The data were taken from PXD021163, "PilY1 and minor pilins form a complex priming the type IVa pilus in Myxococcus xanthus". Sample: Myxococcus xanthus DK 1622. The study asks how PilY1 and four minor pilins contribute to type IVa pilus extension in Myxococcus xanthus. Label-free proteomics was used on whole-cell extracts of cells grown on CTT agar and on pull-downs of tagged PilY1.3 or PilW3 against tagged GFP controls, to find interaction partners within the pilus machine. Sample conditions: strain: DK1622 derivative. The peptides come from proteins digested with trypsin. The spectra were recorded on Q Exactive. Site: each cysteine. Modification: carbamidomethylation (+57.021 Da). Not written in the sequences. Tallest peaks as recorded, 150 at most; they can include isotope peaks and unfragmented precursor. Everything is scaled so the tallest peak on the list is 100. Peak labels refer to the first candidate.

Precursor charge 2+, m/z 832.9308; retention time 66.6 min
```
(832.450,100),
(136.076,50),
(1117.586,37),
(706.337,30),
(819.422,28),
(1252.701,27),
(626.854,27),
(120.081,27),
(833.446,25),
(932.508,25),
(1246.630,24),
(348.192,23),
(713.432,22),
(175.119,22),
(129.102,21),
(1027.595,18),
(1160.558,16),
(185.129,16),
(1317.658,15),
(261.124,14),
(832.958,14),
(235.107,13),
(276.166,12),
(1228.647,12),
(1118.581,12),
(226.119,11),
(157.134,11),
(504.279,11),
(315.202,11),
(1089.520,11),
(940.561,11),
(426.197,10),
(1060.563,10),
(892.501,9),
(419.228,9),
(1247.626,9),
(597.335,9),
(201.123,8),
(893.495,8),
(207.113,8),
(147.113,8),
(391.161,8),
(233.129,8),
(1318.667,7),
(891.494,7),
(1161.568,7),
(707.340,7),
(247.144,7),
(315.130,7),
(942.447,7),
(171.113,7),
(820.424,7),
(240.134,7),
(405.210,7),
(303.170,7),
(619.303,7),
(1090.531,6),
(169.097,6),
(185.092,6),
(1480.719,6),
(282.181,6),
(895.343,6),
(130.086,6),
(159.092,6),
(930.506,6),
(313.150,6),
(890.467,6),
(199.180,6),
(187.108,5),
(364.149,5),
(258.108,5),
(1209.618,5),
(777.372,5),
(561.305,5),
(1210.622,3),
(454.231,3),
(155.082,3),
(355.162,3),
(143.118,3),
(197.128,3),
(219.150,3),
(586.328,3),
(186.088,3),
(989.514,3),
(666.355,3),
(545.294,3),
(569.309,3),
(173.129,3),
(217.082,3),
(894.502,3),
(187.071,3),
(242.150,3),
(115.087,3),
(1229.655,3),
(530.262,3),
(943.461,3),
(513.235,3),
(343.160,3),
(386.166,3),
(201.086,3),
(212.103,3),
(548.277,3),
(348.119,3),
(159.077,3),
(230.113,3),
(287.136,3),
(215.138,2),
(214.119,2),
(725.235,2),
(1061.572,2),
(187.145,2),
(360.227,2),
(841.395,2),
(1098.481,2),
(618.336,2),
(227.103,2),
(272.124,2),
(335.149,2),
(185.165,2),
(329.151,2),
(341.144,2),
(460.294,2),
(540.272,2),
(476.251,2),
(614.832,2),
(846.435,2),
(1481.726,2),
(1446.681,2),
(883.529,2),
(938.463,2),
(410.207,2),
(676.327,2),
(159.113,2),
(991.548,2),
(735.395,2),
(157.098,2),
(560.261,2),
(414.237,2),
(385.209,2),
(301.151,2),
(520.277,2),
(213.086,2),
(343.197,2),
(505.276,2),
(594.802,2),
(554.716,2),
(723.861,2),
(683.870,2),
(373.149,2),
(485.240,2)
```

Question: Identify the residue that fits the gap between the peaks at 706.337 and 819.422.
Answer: Peak-to-peak difference 113.085; matches leucine or isoleucine (L/I), residue mass 113.084.

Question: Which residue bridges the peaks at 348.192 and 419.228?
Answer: Gap: 71.036 | Match: alanine (A) | Residue mass: 71.037

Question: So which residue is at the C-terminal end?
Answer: Arginine (R)

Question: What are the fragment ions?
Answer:
imm(Y): 136.076
a2: 157.134
y1: 175.119
b2: 185.129
int. AEG: 258.108
y2: 276.166
int. EGQ: 315.130
b3: 348.192
int. YAE: 364.149
int. AEGQ: 386.166
y3: 405.210
b4: 419.228
y4: 504.279
a5: 520.277
b5-H2O: 530.262
b5: 548.277
y5: 619.303
y6: 706.337
y6 isotope: 707.340
y7: 819.422
y7 isotope: 820.424
b8: 846.435
y8: 932.508
y9: 1060.563
y9 isotope: 1061.572
y10: 1117.586
y10 isotope: 1118.581
y11: 1246.630
y11 isotope: 1247.626
y12: 1317.658
y12 isotope: 1318.667
y13: 1480.719
y13 isotope: 1481.726

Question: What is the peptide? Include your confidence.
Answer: ALYAEGQLISDVETR, 99%